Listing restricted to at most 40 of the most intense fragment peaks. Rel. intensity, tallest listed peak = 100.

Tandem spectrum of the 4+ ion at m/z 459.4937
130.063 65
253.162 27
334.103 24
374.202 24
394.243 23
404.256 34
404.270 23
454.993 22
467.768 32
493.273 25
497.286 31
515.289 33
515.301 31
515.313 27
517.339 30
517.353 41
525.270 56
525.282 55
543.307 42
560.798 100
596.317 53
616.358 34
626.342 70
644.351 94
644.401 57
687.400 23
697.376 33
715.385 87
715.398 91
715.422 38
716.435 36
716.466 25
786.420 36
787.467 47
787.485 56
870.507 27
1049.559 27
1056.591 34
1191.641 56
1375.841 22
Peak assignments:
404.256: y3
517.339: y4
716.435: y6
787.485: y7
394.243: y7 2+
467.768: y8 2+
1049.559: y9
525.270: y9 2+
560.798: y10 2+
374.202: y10 3+
1191.641: y11
596.317: y11 2+
543.307: b4
644.351: b5
715.385: b6
786.420: b7
870.507: y8-CH4SO
493.273: y9-CH4SO 2+
1056.591: y10-CH4SO
253.162: b2-NH3
525.282: b4-H2O
626.342: b5-H2O
697.376: b6-H2O
515.313: a4
616.358: a5
687.400: a6
454.993: p-H2O 4+
334.103: int(ADM(+15.99))
Best hit: LRSWTAADM(+15.99)AAQITKR, firm
Elemental formula: C78H131N25O24S
Calculated monoisotopic mass: 1833.9520 Da
Precursor error: -3.4 ppm
Intensity explained: 70%

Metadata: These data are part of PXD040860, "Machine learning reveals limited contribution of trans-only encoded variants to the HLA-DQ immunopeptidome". The sample material stems from Homo sapiens. Sample conditions: run type: fraction series; strain: IHW09060; material: HLA-homozygous B lymphoblastoid cells; medium: RPMI with 15% fetal bovine serum and sodium pyruvate; extract: HLA-DQ-bound peptides (SPVL3 antibody affinity eluate); fraction: RP-HPLC fraction 21. The analysis was done without digesting the sample with a protease. Instrument for these spectra: TripleTOF 5600.